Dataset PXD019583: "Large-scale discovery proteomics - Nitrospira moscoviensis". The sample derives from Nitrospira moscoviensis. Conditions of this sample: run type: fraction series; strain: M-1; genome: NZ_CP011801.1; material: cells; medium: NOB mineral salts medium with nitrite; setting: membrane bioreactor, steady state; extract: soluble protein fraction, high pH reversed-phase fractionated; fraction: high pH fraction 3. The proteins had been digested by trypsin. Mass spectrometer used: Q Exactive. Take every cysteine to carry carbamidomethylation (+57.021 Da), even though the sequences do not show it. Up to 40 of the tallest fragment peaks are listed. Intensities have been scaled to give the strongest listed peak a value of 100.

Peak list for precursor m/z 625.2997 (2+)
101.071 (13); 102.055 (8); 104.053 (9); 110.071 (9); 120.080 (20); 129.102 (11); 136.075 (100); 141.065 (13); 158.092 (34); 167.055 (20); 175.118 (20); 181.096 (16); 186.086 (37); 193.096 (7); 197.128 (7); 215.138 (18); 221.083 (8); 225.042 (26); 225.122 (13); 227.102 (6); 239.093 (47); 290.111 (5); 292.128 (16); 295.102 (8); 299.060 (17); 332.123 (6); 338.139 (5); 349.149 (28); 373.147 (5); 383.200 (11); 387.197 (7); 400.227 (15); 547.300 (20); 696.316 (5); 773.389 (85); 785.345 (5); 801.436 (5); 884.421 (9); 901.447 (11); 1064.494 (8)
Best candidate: NAYQPEFPQR
Certainty: very strong
Modified residues: none; Formula: C56H80N16O17; Calculated monoisotopic mass: 1248.5887 Da; Share of listed intensity explained: 63%; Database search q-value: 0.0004; Source protein: Sulfatase-modifying factor enzyme-like domain-containing protein (NITMOv2_4541, A0A0K2GJ04); Taxon: Nitrospira moscoviensis; Neutral mass: 1248.585 Da; Residues whose order the peaks leave open: N1-A2, P5-E6, P8-Q9
Fragment annotation: 101.071 [immonium Q] | 102.055 [immonium E] | 120.080 [immonium F] | 136.075 [immonium Y] | 158.092 [a2] | 175.118 [y1] | 186.086 [b2] | 227.102 [internal PE] | 292.128 [internal YQ] | 332.123 [b3-NH3] | 349.149 [b3] | 383.200 [y3-NH3] | 387.197 [y6^2] | 400.227 [y3] | 547.300 [y4] | 773.389 [y6] | 884.421 [y7-NH3] | 901.447 [y7]